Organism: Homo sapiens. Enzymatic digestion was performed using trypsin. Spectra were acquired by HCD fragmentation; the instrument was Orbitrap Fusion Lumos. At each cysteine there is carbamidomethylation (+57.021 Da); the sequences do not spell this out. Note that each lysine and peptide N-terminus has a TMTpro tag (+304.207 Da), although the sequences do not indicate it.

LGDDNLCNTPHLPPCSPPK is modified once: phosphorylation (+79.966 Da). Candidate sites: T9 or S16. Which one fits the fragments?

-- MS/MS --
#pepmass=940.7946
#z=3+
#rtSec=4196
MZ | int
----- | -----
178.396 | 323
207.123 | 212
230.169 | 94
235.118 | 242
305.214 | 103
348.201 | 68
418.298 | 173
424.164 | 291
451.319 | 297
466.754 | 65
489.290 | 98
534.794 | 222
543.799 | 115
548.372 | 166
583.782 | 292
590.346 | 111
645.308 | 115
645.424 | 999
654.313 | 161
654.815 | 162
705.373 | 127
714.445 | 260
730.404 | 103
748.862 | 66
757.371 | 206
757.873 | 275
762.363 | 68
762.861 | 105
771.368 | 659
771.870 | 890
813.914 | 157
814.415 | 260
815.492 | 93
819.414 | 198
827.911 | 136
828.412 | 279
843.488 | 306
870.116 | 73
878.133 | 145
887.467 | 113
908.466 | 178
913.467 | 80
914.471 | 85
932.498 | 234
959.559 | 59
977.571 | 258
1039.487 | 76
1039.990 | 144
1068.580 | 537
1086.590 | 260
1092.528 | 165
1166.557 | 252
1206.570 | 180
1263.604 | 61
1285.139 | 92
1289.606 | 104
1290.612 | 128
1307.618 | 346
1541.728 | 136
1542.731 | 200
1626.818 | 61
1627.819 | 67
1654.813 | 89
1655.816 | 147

S16 is the modified position, so the peptide reads LGDDNLCNTPHLPPCS(+79.97)PPK. S16 fits y7²⁺ at 583.782, b11²⁺ at 771.368 and b9 at 1307.618; the alternative, T9, fails to.

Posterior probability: 0.99
Peak labels:
int PH-CO 207.12
int PH 235.12
cleaved tag 305.21
int PHL 348.20
b1 418.30
y1 451.32
y7-H3PO4²⁺ 534.79
y2 548.37
y7²⁺ 583.78
b3 590.35
y3 645.42
b4 705.37
y4-H3PO4 714.45
y10-NH3²⁺ 748.86
b11-H2O²⁺ 762.36
b11-NH3²⁺ 762.86
b11²⁺ 771.37
b11²⁺ M+1 771.87
b5 819.41
b12²⁺ 827.91
b6 932.50
b16-H3PO4²⁺ 1039.49
b16-H3PO4²⁺ M+1 1039.99
y7-H3PO4 1068.58
b7 1092.53
y7 1166.56
b8 1206.57
b9-H2O 1289.61
b9-H2O M+1 1290.61
b9 1307.62
b11 1541.73
b11 M+1 1542.73
a12 1626.82
a12 M+1 1627.82
b12 1654.81
b12 M+1 1655.82